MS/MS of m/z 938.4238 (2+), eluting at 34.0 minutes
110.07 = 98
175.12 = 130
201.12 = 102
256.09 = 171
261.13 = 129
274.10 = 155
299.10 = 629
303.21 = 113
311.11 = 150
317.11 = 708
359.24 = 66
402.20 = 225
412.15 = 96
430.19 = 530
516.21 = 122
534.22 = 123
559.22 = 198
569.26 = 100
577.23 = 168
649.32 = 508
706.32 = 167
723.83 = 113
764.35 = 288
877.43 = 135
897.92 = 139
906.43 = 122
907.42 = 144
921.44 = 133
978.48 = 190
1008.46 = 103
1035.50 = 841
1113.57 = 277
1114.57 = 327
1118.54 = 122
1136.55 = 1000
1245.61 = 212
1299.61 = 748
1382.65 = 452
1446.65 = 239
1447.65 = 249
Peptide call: [Carbamyl]-GTDIM[Oxidation]YTGTLDC[Carbamidomethyl]WRK (85%)
Molecular formula: C79H122N22O27S2
Theoretical neutral mass: 1874.8291 Da
Precursor mass error: +2.1 ppm
Share of listed intensity explained: 76%
Bond coverage: 10 of 14
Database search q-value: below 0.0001
Species: Mus musculus
Precursor neutral mass: 1874.833 Da
Order not fixed by the main ion series: G1-D3, C12-W13, R14-K15
Annotated peaks: [(261.13, "int. IM[Oxidation]"), (299.10, "b3-H2O"), (303.21, "y2"), (311.11, "int. M[Oxidation]Y"), (317.11, "b3"), (402.20, "a4"), (412.15, "int. M[Oxidation]YT"), (430.19, "b4"), (559.22, "b5-H2O"), (577.23, "b5"), (649.32, "y4"), (723.83, "y11^2+"), (764.35, "y5"), (877.43, "y6"), (906.43, "parent-CH4SO^2+"), (978.48, "y7"), (1035.50, "y8"), (1118.54, "y9-H2O"), (1136.55, "y9"), (1299.61, "y10"), (1382.65, "y11-CH4SO"), (1446.65, "y11"), (1447.65, "y11 iso1")]

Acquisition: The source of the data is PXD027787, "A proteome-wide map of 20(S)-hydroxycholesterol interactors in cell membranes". The sample was sourced from Mus musculus. A biotinylated, photoreactive chemoproteomics probe mimicking the osteogenic oxysterol 20(S)-hydroxycholesterol was used to map its protein interactors in membranes of living mouse fibroblasts. Probe pulldowns with competition by 20(S)-hydroxycholesterol and related sterols were quantified by TMT multiplexing or label-free analysis. Experimental condition: strain: NIH3T3; material: cell lysate; extract: biotinylated 20(S)-hydroxycholesterol probe pulldown. The protease used was trypsin. Fragmentation technique: HCD.